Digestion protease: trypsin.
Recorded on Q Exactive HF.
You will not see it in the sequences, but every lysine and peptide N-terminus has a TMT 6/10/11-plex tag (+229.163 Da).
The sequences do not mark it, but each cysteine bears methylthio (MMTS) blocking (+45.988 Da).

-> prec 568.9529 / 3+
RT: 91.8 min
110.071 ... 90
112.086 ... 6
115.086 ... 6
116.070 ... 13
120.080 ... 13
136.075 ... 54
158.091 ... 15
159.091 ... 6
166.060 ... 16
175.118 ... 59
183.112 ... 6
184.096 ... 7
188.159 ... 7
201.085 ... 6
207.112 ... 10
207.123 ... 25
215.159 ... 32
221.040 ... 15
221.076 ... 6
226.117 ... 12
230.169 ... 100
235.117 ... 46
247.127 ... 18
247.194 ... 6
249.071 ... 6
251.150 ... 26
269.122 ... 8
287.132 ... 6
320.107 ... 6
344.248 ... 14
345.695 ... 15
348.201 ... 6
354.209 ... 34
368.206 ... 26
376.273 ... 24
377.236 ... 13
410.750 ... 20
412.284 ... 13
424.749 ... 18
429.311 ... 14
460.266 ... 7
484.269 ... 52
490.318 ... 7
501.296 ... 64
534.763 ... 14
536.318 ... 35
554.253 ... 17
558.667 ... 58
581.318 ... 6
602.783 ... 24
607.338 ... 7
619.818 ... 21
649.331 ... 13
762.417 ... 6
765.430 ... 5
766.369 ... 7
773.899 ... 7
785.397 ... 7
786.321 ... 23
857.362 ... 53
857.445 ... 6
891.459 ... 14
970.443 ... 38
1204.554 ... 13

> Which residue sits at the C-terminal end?
R, that is, arginine.

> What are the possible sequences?
RDPHLACVAYER
Confidence in the match: firm

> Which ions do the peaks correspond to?
m/z 230.169: intact tag
m/z 110.071: H immonium
m/z 501.296: b(2)
m/z 175.118: y(1)
m/z 136.075: Y immonium
m/z 857.362: y(7)
m/z 484.269: b(2)-NH3
m/z 235.117: int PH
m/z 970.443: y(8)
m/z 251.150: b(2)++
m/z 368.206: b(4)++
m/z 207.123: int PH-CO
m/z 602.783: y(10)++
m/z 786.321: y(6)
m/z 619.818: b(9)++
m/z 424.749: b(5)++
m/z 554.253: y(9)++
m/z 158.091: y(1)-NH3
m/z 221.040: int AC
m/z 534.763: b(7)++
m/z 1204.554: y(10)
m/z 460.266: b(6)++
m/z 320.107: int ACV
m/z 348.201: int PHL
m/z 112.086: R-NH3 immonium
m/z 221.076: int CV-CO
m/z 249.071: int CV
m/z 581.318: b(3)-NH3
m/z 287.132: y(2)-NH3

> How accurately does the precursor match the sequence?
Since the calculated m/z is 568.9552, the error works out to -4.1 ppm.